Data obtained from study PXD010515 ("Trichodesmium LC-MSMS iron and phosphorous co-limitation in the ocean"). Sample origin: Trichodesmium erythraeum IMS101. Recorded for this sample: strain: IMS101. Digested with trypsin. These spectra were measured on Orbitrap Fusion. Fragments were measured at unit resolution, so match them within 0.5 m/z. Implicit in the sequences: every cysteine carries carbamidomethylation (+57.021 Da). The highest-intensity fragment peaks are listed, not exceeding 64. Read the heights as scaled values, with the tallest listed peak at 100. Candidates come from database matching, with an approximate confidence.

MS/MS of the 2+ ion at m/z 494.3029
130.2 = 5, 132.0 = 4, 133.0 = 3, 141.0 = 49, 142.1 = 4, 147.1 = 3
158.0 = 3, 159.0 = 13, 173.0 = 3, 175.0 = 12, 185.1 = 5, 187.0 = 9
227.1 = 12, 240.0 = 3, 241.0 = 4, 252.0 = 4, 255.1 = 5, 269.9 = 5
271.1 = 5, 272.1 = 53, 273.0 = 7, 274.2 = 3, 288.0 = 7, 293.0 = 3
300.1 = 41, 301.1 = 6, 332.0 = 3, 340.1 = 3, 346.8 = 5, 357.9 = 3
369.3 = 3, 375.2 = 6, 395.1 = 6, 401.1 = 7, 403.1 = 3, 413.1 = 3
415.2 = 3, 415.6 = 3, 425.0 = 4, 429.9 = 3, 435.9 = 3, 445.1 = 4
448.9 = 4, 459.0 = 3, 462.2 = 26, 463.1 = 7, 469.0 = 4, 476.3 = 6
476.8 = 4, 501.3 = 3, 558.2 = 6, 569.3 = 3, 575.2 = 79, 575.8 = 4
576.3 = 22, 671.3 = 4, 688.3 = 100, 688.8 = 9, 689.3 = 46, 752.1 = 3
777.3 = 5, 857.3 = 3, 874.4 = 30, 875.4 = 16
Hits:
#1 IWIISSLR (confidence 99%)
Elemental formula: C47H78N12O11 | Mass error: -0.1 ppm | Explained intensity: 58% | Bond coverage: 6 of 7 | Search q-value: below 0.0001 | Organism: Trichodesmium erythraeum | Precursor neutral mass: 986.591 Da | Residues the ladder does not order: S6-L7
Marked peaks: 158.0 [y1-NH3], 159.0 [imm. W], 175.0 [y1], 271.1 [y2-NH3], 272.1 [a2], 300.1 [b2], 375.2 [y3], 395.1 [b3-H2O], 413.1 [b3], 445.1 [y4-NH3], 462.2 [y4], 463.1 [y4 M+1], 558.2 [y5-NH3], 575.2 [y5], 671.3 [y6-NH3], 688.3 [y6], 874.4 [y7], 875.4 [y7 M+1]